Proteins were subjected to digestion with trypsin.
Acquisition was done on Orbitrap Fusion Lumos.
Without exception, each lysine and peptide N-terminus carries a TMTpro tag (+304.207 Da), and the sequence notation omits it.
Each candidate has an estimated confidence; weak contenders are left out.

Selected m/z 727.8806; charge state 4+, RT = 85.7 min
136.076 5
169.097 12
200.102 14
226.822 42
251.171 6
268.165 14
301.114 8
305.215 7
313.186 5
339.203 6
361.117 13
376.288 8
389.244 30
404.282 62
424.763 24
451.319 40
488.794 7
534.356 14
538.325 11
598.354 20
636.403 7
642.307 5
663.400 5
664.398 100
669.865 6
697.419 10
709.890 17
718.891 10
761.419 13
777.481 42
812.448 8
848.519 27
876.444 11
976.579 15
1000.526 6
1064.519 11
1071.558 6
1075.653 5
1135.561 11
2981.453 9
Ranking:
* VPYIAQVMNDAPAVASTDYM(+15.99)K (0.99)
PTMs: oxidation on M20
Chemical formula: C117[13C]14H208N26[15N]4O39S2
Calculated monoisotopic mass: 2907.5007 Da
Bond coverage: 12 of 20
Neutral mass: 2907.493 Da
Residues the ladder does not order: P2-Y3, M8-V14, S16-T17
Peak assignments: 664.398 = b3, 404.282 = b1, 777.481 = b4, 451.319 = y1, 848.519 = b5, 598.354 = y2, 976.579 = b6, 268.165 = internal-PAV, 200.102 = internal-AQ, 534.356 = y2-CH4SO, 761.419 = y3, 361.117 = internal-MND, 169.097 = internal-AP, 876.444 = y4, 1064.519 = y6, 1135.561 = y7, 697.419 = y3-CH4SO, 301.114 = internal-NDA, 812.448 = y4-CH4SO, 376.288 = a1, 305.215 = tag ion, 636.403 = a3, 339.203 = internal-APAV, 1000.526 = y6-CH4SO, 1071.558 = y7-CH4SO, 1075.653 = b7, 136.076 = immonium Y, 313.186 = internal-IAQ